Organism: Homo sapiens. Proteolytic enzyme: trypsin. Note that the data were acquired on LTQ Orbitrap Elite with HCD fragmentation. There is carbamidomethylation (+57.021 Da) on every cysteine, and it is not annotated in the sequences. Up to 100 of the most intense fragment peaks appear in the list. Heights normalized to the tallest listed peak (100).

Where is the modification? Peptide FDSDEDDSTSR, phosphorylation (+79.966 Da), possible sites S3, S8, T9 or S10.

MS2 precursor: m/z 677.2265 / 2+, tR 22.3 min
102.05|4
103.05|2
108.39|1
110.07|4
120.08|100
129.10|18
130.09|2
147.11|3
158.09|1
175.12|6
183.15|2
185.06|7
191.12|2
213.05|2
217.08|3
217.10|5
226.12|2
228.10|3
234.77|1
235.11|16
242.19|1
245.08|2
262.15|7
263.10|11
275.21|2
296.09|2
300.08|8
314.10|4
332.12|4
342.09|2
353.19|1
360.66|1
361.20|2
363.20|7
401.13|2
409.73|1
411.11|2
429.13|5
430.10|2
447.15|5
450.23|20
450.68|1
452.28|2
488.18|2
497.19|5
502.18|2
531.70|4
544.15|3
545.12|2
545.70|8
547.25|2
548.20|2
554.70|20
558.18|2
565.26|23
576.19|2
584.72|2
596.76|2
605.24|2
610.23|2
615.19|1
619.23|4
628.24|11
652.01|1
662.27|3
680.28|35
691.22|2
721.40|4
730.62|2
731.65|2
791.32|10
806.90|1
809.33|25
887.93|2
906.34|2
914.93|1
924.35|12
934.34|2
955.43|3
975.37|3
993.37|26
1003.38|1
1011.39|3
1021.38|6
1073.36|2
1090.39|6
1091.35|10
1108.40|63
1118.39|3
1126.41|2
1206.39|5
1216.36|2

Judged by y5 at 565.26, y6 at 680.28 and y7 at 809.33, the fit is to S3 and not to S8. There is a fit between y5 at 565.26, y6 at 680.28 and y7 at 809.33 and S3, and none between y5 at 565.26, y6 at 680.28 and y7 at 809.33 and T9. Looking at y5 at 565.26, y6 at 680.28 and y7 at 809.33, the match is with S3, not with S10. The modification is located at S3, i.e. FDS(ph)DEDDSTSR.

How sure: 0.99
Peak identities:
102.05,Imm-E
120.08,Imm-F
158.09,y1-NH3
175.12,y1
217.08,internal-DE-CO
235.11,a2
245.08,internal-DE
262.15,y2
263.10,b2
332.12,b3-H3PO4
363.20,y3
430.10,b3
447.15,b4-H3PO4
450.23,y4
497.19,y9-H3PO4++
545.12,b4
547.25,y5-H2O
554.70,y10-H3PO4++
565.26,y5
576.19,b5-H3PO4
628.24,parent-H3PO4++
662.27,y6-H2O
680.28,y6
691.22,b6-H3PO4
791.32,y7-H2O
809.33,y7
906.34,y8-H2O
924.35,y8
993.37,y9-H3PO4
1091.35,y9
1108.40,y10-H3PO4
1206.39,y10